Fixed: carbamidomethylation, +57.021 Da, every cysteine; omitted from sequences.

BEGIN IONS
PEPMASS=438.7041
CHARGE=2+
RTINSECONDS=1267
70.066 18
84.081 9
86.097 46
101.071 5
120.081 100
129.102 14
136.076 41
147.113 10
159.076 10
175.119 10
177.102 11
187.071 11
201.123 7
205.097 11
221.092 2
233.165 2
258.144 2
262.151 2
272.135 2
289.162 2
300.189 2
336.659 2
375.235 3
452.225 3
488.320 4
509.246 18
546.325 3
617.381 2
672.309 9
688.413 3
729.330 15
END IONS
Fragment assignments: 120.081 is Imm-F, 136.076 is Imm-Y, 509.246 is y4, 729.330 is y6, 177.102 is a2, 205.097 is b2, 175.119 is y1, 672.309 is y5, 452.225 is y3, 272.135 is y2-NH3, 289.162 is y2, 336.659 is y5++, 221.092 is internal GY
Top hit: FGYGYNR, 0.99
Molecular formula: C41H53N11O11; Theoretical neutral mass: 875.3926 Da; Precursor mass error: +1.2 ppm; Matched intensity: 60%; Bonds covered: 6 of 6; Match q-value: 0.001; Neutral mass: 875.394 Da; Termini: one end was not made by the enzyme; Stretches of unproven order: none

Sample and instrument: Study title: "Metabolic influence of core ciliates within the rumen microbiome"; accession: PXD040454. This sample is of Capra hircus origin. Genome-centric metaproteomics of rumen fluid from lactating cattle and goats fed a control diet or a diet supplemented with corn oil and wheat starch, to describe the metabolic niches of rumen protozoa (ciliates) relative to bacteria and their link to methane emission. This dataset holds goat rumen fluid metaproteomes. Conditions of this sample: material: rumen fluid. The proteins had been digested by trypsin. Data were collected on Q Exactive HF.